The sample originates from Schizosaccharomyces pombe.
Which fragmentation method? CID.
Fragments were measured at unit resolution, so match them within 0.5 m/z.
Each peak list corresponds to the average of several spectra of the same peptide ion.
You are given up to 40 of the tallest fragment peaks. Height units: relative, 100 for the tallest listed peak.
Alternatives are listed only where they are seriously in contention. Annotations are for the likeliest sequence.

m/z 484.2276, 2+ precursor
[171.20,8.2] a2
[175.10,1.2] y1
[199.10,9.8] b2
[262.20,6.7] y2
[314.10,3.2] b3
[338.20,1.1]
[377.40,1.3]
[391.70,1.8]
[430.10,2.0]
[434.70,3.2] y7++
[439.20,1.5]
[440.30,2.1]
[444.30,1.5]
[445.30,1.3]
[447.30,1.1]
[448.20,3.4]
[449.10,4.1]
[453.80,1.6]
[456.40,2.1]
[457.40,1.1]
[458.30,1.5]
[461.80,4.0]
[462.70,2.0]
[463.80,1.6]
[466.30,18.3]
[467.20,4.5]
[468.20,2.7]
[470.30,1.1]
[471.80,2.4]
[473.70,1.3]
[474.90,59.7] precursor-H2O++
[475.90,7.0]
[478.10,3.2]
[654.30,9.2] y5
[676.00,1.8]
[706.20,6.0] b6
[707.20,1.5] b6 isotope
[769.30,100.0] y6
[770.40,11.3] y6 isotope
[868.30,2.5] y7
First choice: VVDYNDSR
Estimated confidence: near certain, 99%
Chemical formula: C40H62N12O16
Intensity explained: 74%
Backbone bonds with an ion: 5 of 7
Source protein: Pre-rRNA-processing protein crb3/ipi3 (crb3, Q10272)